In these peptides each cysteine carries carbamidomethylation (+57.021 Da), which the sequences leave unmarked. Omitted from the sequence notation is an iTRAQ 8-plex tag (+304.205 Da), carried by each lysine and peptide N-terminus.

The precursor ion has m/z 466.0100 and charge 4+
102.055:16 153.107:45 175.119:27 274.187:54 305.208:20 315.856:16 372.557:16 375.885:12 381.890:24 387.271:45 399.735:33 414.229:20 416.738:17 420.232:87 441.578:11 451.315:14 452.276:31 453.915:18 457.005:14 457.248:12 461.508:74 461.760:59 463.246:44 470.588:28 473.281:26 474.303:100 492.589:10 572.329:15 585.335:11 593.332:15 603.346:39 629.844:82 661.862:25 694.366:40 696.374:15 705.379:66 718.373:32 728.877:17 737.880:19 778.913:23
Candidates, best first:
1. YAHRLPTDESIVR 0.99
Modifications: only the fixed ones | Elemental formula: C75[13C]7H133N24[15N]O24 | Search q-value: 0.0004 | Precursor neutral mass: 1860.011 Da
Peak assignments:
102.055 16 immonium E
153.107 45 unknown
175.119 27 y1
274.187 54 y2
305.208 20 unknown
315.856 16 b5^3+
372.557 16 unknown
375.885 12 unknown
381.890 24 b7^3+
387.271 45 y3
399.735 33 unknown
414.229 20 unknown
416.738 17 b4^2+
420.232 87 b8^3+
441.578 11 y11^3+
451.315 14 unknown
452.276 31 unknown
453.915 18 unknown
457.005 14 unknown
457.248 12 unknown
461.508 74 precursor-H2O^4+
461.760 59 precursor-H2O^4+ 13C
463.246 44 b9^3+
470.588 28 unknown
473.281 26 b5^2+
474.303 100 y4
492.589 10 unknown
572.329 15 b7^2+
585.335 11 y5-H2O
593.332 15 y10^2+
603.346 39 y5
629.844 82 b8^2+
661.862 25 y11^2+
694.366 40 b9^2+
696.374 15 unknown
705.379 66 unknown
718.373 32 y6
728.877 17 b10-H2O^2+
737.880 19 b10^2+
778.913 23 unknown

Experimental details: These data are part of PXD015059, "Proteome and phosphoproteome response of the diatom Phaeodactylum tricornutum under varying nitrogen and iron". The biological source of the sample is Phaeodactylum tricornutum. Sample details: material: cells. Digestion was done with trypsin. Recorded on LTQ Orbitrap Velos.